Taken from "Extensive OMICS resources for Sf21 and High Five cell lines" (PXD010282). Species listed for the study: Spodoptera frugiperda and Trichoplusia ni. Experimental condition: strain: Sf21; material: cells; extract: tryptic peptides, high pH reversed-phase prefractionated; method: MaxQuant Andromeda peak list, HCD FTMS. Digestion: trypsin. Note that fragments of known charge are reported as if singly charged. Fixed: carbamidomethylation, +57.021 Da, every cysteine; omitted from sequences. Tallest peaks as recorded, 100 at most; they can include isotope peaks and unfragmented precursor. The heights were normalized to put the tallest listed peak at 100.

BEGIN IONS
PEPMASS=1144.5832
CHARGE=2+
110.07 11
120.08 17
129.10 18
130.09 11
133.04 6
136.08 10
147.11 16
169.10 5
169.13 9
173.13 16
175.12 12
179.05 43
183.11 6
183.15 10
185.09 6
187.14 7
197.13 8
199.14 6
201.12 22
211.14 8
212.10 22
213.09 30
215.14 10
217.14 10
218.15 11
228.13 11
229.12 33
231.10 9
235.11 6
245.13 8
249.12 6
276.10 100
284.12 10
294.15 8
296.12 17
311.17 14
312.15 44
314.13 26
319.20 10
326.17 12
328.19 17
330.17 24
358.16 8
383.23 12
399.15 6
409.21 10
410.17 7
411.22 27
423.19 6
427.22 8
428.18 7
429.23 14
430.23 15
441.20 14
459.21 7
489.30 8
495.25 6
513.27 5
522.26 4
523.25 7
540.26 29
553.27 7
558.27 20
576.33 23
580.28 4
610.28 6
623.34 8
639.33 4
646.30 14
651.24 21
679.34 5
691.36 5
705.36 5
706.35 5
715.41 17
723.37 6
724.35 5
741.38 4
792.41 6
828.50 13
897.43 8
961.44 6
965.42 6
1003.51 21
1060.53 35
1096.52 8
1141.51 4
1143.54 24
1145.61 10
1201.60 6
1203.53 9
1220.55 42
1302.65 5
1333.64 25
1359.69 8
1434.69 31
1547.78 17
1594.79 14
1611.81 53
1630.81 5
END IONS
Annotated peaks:
ion	m/z
y1-H2O	129.10
y1-NH3	130.09
imm C(cam)	133.04
y1	147.11
a2	173.13
b2-H2O	183.11
b2	201.12
y2	218.15
int(PDT-H2O)	296.12
int(DTL-H2O)	312.15
int(PDT)	314.13
y3	319.20
int(DTL)	330.17
int(PDTL)	427.22
int(NPDT)	428.18
y5	489.30
y11-NH3^2	522.26
y6	576.33
b6-H2O	610.28
y7	691.36
b7-H2O	723.37
b7-NH3	724.35
b7	741.38
y8	792.41
y10	1003.51
y11	1060.53
y12-NH3	1203.53
y12	1220.55
y13	1333.64
y14	1434.69
y15	1547.78
Match: SLNPDTLLTLCGPNTDSGLTAK
Est. probability: 90%
Chemical formula: C96H162N26O36S | Precursor error: +6.7 ppm | Share of listed intensity explained: 35% | Bonds covered: 14 of 21 | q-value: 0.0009 | Protein: Xaa-Pro dipeptidase (SFRICE_001648, A0A2H1VH66) | Protein's organism: Spodoptera frugiperda | Neutral mass: 2287.152 Da